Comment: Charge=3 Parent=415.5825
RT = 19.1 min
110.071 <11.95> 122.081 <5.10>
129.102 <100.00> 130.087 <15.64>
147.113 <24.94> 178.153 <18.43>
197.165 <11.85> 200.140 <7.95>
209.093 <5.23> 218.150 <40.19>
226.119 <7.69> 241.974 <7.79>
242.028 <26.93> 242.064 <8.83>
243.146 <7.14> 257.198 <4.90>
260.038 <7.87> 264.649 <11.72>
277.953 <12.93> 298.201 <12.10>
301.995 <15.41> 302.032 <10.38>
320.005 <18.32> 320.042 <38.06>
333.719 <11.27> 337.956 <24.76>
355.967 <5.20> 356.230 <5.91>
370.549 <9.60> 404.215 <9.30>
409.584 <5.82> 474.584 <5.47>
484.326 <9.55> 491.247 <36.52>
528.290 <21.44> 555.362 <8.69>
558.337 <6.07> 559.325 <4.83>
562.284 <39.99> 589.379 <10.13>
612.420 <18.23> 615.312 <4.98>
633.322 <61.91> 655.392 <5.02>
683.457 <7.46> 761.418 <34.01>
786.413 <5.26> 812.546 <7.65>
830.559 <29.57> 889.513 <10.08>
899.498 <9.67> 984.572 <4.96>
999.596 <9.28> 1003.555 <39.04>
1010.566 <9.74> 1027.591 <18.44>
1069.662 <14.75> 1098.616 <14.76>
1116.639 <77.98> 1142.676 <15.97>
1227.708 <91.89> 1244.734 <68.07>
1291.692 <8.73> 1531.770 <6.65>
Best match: KLNKKAASGEAK
How sure: very strong, 99%
Mods: none | Theoretical neutral mass: 1243.7248 Da | Mass error: +0.7 ppm | Measured neutral mass: 1243.726 Da | Residues whose order the peaks leave open: G9-E10
Annotation: 129.102 -> y1-H2O, 130.087 -> y1-NH3, 147.113 -> y1, 200.140 -> y2-H2O, 218.150 -> y2, 243.146 -> NK internal, 257.198 -> KK internal, 298.201 -> b5-NH3++, 333.719 -> b6-NH3++, 356.230 -> b3, 404.215 -> y4, 484.326 -> b4, 491.247 -> y5, 562.284 -> y6, 612.420 -> b5, 615.312 -> y7-H2O, 633.322 -> y7, 683.457 -> b6, 761.418 -> y8, 889.513 -> y9, 999.596 -> a10, 1003.555 -> y10, 1010.566 -> b10-NH3, 1027.591 -> b10, 1116.639 -> y11, 1244.734 -> parent

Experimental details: Taxonomy: Homo sapiens. The sample: strain: ECN90 beta-cell line; material: pancreatic beta cells; treatment: interferon-alpha; fraction: odd HPLC fractions pool. Peptides analyzed as is, no protease digest. Recorded on Q Exactive HF.